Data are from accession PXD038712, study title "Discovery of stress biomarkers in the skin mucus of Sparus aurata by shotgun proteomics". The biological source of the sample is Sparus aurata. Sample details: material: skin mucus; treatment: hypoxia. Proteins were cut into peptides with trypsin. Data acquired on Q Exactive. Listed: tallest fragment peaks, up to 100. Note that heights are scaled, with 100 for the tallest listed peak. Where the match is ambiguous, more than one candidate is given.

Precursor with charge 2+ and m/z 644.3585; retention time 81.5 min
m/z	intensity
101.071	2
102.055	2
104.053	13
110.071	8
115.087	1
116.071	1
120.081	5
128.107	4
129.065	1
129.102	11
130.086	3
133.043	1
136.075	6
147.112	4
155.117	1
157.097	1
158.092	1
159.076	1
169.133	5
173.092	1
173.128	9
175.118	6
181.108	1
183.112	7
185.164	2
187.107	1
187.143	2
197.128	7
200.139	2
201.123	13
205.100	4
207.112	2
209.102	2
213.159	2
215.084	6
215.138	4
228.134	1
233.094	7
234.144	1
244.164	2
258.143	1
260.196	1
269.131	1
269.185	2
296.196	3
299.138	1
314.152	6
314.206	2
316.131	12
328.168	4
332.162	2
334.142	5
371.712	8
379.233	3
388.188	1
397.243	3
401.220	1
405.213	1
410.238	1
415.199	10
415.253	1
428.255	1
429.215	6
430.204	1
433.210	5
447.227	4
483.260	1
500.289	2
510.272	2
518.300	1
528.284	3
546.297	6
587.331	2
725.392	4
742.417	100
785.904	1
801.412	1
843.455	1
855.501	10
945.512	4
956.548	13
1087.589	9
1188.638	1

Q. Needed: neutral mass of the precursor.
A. 1286.702 Da, calculated as (m/z − 1.00728) × 2.

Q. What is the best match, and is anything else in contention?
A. VTMTLPVVNSAR
Conf.: 99%

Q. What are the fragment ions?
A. 104.053 -> imm M; 158.092 -> y1-NH3; 159.076 -> internal-SA; 169.133 -> internal-PV-CO; 173.128 -> a2; 175.118 -> y1; 183.112 -> b2-H2O; 187.143 -> internal-TL-CO; 197.128 -> internal-PV; 201.123 -> b2; 205.100 -> internal-TM-CO; 215.084 -> internal-TM-H2O; 215.138 -> internal-TL; 233.094 -> internal-TM; 296.196 -> internal-PVV; 314.152 -> b3-H2O; 316.131 -> internal-TMT-H2O; 332.162 -> b3; 334.142 -> internal-TMT; 371.712 -> y7++; 405.213 -> a4; 410.238 -> internal-PVVN; 415.199 -> b4-H2O; 428.255 -> y8++; 429.215 -> y4-H2O; 430.204 -> y4-NH3; 433.210 -> b4; 447.227 -> y4; 518.300 -> a5; 528.284 -> b5-H2O; 546.297 -> b5; 725.392 -> y7-NH3; 742.417 -> b7; 855.501 -> y8; 956.548 -> y9; 1087.589 -> y10; 1188.638 -> y11

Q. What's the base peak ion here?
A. What appears at m/z 742.417 is b7, namely the first 7 residues (VTMTLPV), charge 1+.

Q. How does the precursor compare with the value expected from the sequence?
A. The mass error is +0.6 ppm, as the calculated m/z is 644.3581.

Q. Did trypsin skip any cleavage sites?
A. No.